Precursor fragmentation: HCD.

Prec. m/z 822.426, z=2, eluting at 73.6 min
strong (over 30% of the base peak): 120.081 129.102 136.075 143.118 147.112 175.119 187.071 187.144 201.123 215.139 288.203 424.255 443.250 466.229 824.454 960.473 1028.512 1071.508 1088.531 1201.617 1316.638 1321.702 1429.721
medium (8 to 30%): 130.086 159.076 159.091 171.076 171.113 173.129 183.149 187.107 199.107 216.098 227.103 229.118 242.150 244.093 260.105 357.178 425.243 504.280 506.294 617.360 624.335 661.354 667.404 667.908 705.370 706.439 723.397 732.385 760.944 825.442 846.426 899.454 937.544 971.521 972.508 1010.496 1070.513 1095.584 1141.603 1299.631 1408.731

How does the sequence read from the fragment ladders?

The precursor, m/z 822.426 with charge state 2+, has neutral mass 1642.837 Da.

y series, C-terminal end first, starting from the mass of water plus a proton (19.018):
y1 175.119: +156.101 = R
y2 288.203: +113.084 = L/I
y4 504.280: +216.077 = a gap (could be D + T, or E + S, in either order)
y5 617.360: +113.080 = L/I
y6 732.385: +115.025 = D
y7 846.426: +114.041 = N
y8 960.473: +114.047 = N
y9 1088.531: +128.058 = Q
y10 1201.617: +113.086 = L/I
y11 1316.638: +115.021 = D
y12 1429.721: +113.083 = L/I
The whole peptide (MH+) lies 214.12 above the last y ion, matching a gap (could be L/I + T, in either order)

b series, reading in from the N-terminus, initial value a proton (1.007):
b2 215.139: +214.132 = a gap (could be L/I + T, in either order)
b4 443.250: +228.111 = a gap (could be D + L/I, or E + V, or M + P, in either order)

So far the sequence reads {214.132}LDLQNNDL{216.077}LR, with masses in place of the unread parts. I and L are not distinguished.

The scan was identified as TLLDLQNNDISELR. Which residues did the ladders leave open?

TL accounts for the 214.132 gap (calc. 214.132).
SE accounts for the 216.077 gap (calc. 216.075).
Whole peptide: calculated 1642.853 Da, measured 1642.837.

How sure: 90%
Fragment assignments: int(IS-CO) at 173.129, y1 at 175.119, a2 at 187.144, int(IS) at 201.123, b2 at 215.139, int(LD) at 229.118, int(LQ) at 242.150, y2 at 288.203, int(DLQ) at 357.178, b4-H2O at 425.243, b4 at 443.250, y4 at 504.280, y5 at 617.360, y6 at 732.385, y7 at 846.426, y8 at 960.473, y9-H2O at 1070.513, y9-NH3 at 1071.508, y9 at 1088.531, y10 at 1201.617, y11-NH3 at 1299.631, y11 at 1316.638, y12 at 1429.721